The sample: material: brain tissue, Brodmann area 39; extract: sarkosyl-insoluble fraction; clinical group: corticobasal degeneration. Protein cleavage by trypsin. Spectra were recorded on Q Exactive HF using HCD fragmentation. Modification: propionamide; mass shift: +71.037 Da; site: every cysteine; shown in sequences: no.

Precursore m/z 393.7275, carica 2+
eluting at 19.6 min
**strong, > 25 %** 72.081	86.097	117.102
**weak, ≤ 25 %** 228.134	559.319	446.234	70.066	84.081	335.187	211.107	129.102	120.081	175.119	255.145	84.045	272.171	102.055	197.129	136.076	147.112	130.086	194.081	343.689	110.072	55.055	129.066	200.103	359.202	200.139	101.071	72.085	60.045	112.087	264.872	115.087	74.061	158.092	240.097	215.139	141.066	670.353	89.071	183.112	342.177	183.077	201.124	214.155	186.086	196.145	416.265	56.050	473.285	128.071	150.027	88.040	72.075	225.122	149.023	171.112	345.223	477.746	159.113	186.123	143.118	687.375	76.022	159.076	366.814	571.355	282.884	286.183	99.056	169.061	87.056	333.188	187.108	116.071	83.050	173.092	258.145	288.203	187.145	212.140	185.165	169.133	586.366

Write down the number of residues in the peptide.
The peptide is 7 residues long.

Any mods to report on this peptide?
Negative.

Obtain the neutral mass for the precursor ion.
By the relation M = (m/z − 1.00728) × 2, M is 785.440 Da.

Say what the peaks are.
imm. S (60.045), imm. P (70.066), imm. V (72.081), imm. Q-NH3 (84.045), imm. L/I (86.097), imm. Q (101.071), imm. R-NH3 (112.087), y1-NH3 (158.092), y1 (175.119), int LS-H2O (183.112), a2 (200.139), int LS (201.124), b2-NH3 (211.107), b2 (228.134), y2-NH3 (255.145), y2 (272.171), y6-H2O(2+) (335.187), y3-NH3 (342.177), y3 (359.202), y4 (446.234), y5 (559.319), y6-NH3 (670.353), y6 (687.375)

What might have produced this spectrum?
VQLSSPR (very high)

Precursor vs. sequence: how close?
From the calculated m/z, 393.7271, an error of +1.1 ppm follows.

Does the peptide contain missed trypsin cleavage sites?
Missed sites: 0.